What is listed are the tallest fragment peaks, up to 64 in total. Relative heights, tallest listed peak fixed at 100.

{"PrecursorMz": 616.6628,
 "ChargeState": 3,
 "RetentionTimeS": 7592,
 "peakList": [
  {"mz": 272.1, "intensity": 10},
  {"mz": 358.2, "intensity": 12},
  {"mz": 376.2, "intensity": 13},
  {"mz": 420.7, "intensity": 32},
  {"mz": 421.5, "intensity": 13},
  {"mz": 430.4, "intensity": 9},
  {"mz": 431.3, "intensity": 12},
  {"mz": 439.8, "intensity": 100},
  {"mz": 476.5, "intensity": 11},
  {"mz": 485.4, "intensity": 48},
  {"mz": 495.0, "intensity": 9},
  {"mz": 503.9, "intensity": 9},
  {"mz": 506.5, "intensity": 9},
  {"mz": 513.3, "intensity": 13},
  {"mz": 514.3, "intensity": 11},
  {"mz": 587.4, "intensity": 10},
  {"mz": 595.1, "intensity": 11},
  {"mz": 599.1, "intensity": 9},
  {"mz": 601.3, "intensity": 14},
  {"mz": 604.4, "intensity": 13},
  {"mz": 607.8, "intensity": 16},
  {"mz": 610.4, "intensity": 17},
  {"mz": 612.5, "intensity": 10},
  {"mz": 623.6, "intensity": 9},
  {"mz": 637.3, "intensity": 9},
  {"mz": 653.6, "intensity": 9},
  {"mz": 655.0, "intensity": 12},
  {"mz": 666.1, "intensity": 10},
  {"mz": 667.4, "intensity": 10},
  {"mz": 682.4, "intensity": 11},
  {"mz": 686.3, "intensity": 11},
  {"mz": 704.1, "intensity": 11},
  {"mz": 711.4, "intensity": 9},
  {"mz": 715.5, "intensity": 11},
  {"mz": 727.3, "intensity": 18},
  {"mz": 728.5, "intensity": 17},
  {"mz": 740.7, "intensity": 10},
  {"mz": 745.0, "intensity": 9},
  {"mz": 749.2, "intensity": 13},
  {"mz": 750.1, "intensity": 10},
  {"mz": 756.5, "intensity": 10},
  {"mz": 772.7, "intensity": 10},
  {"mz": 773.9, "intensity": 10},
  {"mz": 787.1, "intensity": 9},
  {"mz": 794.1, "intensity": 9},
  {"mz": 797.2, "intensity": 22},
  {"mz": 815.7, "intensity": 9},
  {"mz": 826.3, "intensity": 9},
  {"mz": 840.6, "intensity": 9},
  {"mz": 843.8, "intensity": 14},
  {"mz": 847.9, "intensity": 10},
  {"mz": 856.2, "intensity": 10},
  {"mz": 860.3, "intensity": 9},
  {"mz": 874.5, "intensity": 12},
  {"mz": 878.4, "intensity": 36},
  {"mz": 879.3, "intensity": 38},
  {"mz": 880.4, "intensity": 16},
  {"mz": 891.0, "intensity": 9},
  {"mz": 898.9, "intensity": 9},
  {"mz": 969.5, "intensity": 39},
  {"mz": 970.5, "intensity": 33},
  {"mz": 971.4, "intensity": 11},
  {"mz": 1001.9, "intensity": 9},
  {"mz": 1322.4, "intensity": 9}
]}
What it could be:
* (+229.16)-AVLVDLEPGTM(+15.99)DSVR as its M+1 isotope: favoured, 80%
* (+229.16)-ENSAPLEENTTGK(+229.16): outside chance, 15%
Neutral mass: 1846.967 Da (M+1 peak)
Interpreted peaks (first sequence):
mz,ion
420.7,b6++
439.8,y8++
476.5,b7-H2O++ or y4+
485.4,b7++ or a3+
513.3,b3+
610.4,precursor-H2O+++
612.5,b4+
686.3,b11++
727.3,b5+
840.6,b6+
878.4,y8+
969.5,b7+

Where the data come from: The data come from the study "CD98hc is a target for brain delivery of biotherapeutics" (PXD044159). The origin of the sample is Homo sapiens. The protease used was trypsin. Measured on Orbitrap Fusion (CID). MS2 resolution: low (0.5 m/z tolerance).